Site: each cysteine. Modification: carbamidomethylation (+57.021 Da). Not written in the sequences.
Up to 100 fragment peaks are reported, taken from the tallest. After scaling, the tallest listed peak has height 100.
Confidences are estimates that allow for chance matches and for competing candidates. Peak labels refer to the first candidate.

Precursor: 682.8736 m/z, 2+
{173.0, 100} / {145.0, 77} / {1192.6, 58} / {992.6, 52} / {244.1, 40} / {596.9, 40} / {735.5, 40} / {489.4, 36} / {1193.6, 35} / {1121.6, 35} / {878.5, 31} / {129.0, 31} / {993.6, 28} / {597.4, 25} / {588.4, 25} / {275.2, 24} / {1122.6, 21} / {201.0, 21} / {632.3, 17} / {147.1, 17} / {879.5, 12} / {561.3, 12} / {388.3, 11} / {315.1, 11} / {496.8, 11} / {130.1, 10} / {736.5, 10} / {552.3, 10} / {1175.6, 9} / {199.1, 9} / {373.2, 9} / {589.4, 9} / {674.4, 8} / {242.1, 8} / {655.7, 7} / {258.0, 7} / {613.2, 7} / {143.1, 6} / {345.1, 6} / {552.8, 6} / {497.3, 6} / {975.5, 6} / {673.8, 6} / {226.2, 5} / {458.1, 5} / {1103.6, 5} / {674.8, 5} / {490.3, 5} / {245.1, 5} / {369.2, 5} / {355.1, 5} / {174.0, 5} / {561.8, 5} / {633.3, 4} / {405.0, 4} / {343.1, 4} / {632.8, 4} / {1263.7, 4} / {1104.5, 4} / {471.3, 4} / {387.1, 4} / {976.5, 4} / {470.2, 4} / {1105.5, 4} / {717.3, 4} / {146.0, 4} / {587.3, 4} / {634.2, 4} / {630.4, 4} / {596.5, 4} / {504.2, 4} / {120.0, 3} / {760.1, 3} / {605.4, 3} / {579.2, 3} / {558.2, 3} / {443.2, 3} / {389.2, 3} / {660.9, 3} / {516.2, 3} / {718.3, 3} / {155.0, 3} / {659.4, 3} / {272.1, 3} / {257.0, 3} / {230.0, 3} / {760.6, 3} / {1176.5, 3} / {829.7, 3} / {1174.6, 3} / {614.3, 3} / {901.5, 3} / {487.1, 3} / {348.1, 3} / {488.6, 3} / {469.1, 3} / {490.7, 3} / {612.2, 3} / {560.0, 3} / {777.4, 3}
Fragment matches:
147.1  y1
275.2  y2
388.3  y3
489.4  y4
588.4  y5
735.5  y6
878.5  y7
992.6  y8
496.8  y8 2+
1121.6  y9
561.3  y9 2+
1192.6  y10
596.9  y10 2+
1263.7  y11
632.3  y11 2+
173.0  b2
244.1  b3
373.2  b4
777.4  b7
129.0  y1-H2O
1103.6  y9-H2O
552.3  y9-H2O 2+
1174.6  y10-H2O
1175.6  y10-NH3
226.2  b3-H2O
355.1  b4-H2O
469.1  b5-H2O
470.2  b5-NH3
612.2  b6-H2O
613.2  b6-NH3
145.0  a2
345.1  a4
120.0  imm(F)
389.2  y3 M+1
490.3  y4 M+1
589.4  y5 M+1
614.3  b6-NH3 M+1
736.5  y6 M+1
879.5  y7 M+1
993.6  y8 M+1
1122.6  y9 M+1
1176.5  y10-NH3 M+1
1193.6  y10 M+1
Matches:
1. TAAENE[Methyl]FVTLKK: 0.90
Formula: C61H101N15O20
Error: -1.5 ppm
Explained intensity: 75%
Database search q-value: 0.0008
Neutral mass: 1363.733 Da
Residues the ladder does not order: none

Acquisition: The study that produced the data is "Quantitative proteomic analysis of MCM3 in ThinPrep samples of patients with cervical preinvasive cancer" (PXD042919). Sample from Homo sapiens. Experimental condition: material: cervical cytology cells (ThinPrep liquid-based sample); method: Orbitrap Fusion, DDA. Protein cleavage by trypsin. The fragment scans are low resolution (about ±0.5 m/z).